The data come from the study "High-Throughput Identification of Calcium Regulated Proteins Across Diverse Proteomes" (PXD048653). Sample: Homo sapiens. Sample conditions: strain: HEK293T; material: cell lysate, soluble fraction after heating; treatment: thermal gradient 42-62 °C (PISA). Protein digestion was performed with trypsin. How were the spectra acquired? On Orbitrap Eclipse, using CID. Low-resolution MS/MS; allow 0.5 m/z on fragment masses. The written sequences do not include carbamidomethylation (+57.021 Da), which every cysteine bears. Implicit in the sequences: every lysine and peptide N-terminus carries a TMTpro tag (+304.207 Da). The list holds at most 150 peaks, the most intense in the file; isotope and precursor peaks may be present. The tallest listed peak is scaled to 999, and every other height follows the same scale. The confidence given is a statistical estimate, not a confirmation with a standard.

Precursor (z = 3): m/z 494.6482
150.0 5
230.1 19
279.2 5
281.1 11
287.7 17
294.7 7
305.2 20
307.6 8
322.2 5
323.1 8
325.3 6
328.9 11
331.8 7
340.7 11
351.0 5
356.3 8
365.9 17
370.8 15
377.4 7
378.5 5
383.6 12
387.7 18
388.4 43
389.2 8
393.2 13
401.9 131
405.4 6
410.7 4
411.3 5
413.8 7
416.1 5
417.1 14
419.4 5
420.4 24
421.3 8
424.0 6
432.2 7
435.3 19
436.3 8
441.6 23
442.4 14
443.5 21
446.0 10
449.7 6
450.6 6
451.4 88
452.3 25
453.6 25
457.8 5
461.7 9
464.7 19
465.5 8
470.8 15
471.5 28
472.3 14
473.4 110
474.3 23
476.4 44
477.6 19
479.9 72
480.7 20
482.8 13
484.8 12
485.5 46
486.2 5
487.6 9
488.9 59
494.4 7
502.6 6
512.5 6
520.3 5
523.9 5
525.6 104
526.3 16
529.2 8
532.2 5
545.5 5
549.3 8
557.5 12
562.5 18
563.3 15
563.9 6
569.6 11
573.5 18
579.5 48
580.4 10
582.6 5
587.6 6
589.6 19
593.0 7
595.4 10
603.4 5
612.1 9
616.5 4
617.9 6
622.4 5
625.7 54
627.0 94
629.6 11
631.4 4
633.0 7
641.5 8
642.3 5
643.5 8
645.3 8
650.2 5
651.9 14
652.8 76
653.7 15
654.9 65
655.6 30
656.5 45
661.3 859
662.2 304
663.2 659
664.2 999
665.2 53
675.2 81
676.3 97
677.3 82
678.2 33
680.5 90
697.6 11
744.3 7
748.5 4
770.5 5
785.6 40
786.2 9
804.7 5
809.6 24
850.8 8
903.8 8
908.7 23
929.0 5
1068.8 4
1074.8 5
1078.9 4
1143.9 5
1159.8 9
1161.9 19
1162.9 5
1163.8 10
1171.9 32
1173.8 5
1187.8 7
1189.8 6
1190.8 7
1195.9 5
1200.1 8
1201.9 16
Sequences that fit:
  LRVETQK 98%
Mods: only the fixed ones | Precursor error: +0.3 ppm | Bonds covered: 5 of 6 | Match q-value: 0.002 | Source protein: Formin-binding protein 1 (FNBP1, Q96RU3) | Neutral mass: 1480.923 Da
Interpreted peaks: b4^2+ = 401.9, b5-H2O^2+ = 443.5, y1 = 451.4, parent-H2O^3+ = 488.9, y2 = 579.5, y2 isotope = 580.4, b3-NH3 = 656.5, y3 = 680.5, b4-NH3 = 785.6, y4 = 809.6, y5 = 908.7